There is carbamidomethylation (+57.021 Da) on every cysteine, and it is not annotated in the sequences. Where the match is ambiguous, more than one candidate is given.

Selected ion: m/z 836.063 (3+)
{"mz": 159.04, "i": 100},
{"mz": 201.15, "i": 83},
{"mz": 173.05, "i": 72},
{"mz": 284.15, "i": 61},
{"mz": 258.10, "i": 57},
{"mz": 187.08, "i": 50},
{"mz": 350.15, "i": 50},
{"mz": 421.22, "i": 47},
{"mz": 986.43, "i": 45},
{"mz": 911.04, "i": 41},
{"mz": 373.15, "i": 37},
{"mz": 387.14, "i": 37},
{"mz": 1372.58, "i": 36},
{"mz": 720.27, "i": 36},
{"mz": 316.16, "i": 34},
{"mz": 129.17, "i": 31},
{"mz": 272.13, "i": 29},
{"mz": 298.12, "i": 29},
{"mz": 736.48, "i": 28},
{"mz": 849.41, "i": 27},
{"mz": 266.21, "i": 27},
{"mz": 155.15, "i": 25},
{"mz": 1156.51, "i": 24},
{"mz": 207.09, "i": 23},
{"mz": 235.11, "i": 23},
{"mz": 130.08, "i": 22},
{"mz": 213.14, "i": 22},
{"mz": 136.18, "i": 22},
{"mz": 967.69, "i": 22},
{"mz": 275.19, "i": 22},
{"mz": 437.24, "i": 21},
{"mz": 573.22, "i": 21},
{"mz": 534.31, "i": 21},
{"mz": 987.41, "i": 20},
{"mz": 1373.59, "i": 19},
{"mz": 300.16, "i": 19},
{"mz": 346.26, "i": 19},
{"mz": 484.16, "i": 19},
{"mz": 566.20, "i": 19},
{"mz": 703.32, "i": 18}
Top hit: AEGEWLSFDVTDAVHEWLHHK, probability 99%
Elemental formula: C115H160N30O34
Calculated monoisotopic mass: 2505.1713 Da
Protein match: Transforming growth factor beta-2 proprotein (TGFB2, P61812)
Residues whose order the peaks leave open: A1-E2, S7-D9, T11-D12, A13-V14, H20-K21
Explained peaks: 129.17 (y1-18), 159.04 (imm. W), 173.05 (a2), 201.15 (b2), 258.10 (b3), 266.21 (y2-18), 284.15 (y2), 387.14 (b4), 421.22 (y3), 534.31 (y4), 573.22 (b5), 703.32 (y5-17), 720.27 (y5), 736.48 (y12^2), 849.41 (y6), 911.04 (y15^2), 967.69 (y16^2), 986.43 (y7), 987.41 (y7 iso1), 1156.51 (y9), 1372.58 (y11), 1373.59 (y11 iso1)

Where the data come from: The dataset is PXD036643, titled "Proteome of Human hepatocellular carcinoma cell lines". Sample organism: Homo sapiens. Recorded for this sample: run type: fraction series; strain: HCCLM3; material: cultured cells; health: hepatocellular carcinoma; medium: DMEM with 10% fetal bovine serum; extract: whole-cell lysate tryptic peptides, high-pH reversed-phase fractionated; fraction: 6. The protease here was trypsin. Note that the data were acquired on Q Exactive HF with HCD fragmentation. Fragment masses are of low resolution, good to about 0.5 m/z.